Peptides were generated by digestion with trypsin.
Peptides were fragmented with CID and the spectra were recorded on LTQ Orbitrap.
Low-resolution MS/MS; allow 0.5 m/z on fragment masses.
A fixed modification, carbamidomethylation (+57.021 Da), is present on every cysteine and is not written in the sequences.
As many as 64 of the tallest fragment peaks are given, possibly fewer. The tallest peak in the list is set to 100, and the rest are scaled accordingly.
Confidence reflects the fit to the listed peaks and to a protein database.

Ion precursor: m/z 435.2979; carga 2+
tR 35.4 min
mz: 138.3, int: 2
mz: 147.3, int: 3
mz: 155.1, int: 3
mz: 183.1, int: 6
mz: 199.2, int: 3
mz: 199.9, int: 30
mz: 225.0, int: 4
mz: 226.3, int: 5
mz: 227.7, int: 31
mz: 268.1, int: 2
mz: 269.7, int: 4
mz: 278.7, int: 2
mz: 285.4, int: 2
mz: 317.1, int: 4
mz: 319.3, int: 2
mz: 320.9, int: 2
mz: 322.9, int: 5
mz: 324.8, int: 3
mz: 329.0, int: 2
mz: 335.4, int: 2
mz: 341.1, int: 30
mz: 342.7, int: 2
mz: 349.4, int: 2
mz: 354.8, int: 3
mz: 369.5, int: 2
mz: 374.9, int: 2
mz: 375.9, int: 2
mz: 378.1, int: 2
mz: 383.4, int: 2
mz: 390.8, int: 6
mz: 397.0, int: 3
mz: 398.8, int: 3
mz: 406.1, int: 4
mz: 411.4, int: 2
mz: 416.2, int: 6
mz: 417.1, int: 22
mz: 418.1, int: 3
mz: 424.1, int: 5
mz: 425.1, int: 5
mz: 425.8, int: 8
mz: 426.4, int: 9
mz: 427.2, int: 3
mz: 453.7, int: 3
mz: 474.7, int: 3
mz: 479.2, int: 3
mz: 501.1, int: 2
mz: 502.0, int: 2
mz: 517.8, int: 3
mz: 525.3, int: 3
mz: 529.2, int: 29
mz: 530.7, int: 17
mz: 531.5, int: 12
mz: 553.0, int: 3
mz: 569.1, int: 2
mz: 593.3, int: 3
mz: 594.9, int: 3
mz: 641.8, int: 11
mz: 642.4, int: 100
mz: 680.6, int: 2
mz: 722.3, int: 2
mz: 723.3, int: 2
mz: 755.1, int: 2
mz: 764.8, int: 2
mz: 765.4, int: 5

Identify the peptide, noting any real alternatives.
NLILVGIK
Confidence in the match: confident
Other candidates: -

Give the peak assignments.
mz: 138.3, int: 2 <?>
mz: 147.3, int: 3 <?>
mz: 155.1, int: 3 <?>
mz: 183.1, int: 6 <?>
mz: 199.2, int: 3 <?>
mz: 199.9, int: 30 <a2>
mz: 225.0, int: 4 <?>
mz: 226.3, int: 5 <?>
mz: 227.7, int: 31 <?>
mz: 268.1, int: 2 <?>
mz: 269.7, int: 4 <?>
mz: 278.7, int: 2 <?>
mz: 285.4, int: 2 <?>
mz: 317.1, int: 4 <y3>
mz: 319.3, int: 2 <?>
mz: 320.9, int: 2 <?>
mz: 322.9, int: 5 <?>
mz: 324.8, int: 3 <?>
mz: 329.0, int: 2 <?>
mz: 335.4, int: 2 <?>
mz: 341.1, int: 30 <b3>
mz: 342.7, int: 2 <?>
mz: 349.4, int: 2 <?>
mz: 354.8, int: 3 <?>
mz: 369.5, int: 2 <?>
mz: 374.9, int: 2 <?>
mz: 375.9, int: 2 <?>
mz: 378.1, int: 2 <?>
mz: 383.4, int: 2 <?>
mz: 390.8, int: 6 <?>
mz: 397.0, int: 3 <?>
mz: 398.8, int: 3 <?>
mz: 406.1, int: 4 <?>
mz: 411.4, int: 2 <?>
mz: 416.2, int: 6 <y4>
mz: 417.1, int: 22 <?>
mz: 418.1, int: 3 <?>
mz: 424.1, int: 5 <?>
mz: 425.1, int: 5 <?>
mz: 425.8, int: 8 <?>
mz: 426.4, int: 9 <p-H2O++>
mz: 427.2, int: 3 <?>
mz: 453.7, int: 3 <?>
mz: 474.7, int: 3 <?>
mz: 479.2, int: 3 <?>
mz: 501.1, int: 2 <?>
mz: 502.0, int: 2 <?>
mz: 517.8, int: 3 <?>
mz: 525.3, int: 3 <a5>
mz: 529.2, int: 29 <y5>
mz: 530.7, int: 17 <?>
mz: 531.5, int: 12 <?>
mz: 553.0, int: 3 <?>
mz: 569.1, int: 2 <?>
mz: 593.3, int: 3 <b6-NH3>
mz: 594.9, int: 3 <?>
mz: 641.8, int: 11 <?>
mz: 642.4, int: 100 <y6>
mz: 680.6, int: 2 <?>
mz: 722.3, int: 2 <?>
mz: 723.3, int: 2 <?>
mz: 755.1, int: 2 <?>
mz: 764.8, int: 2 <?>
mz: 765.4, int: 5 <?>

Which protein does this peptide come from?
Bifunctional protein PyrR (pyrR, A0A2T5IL20), residues 33 to 40.

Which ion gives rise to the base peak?
m/z 642.4 is assigned as y6, that is, the last 6 residues (ILVGIK), charge 1+.

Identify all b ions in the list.
b3.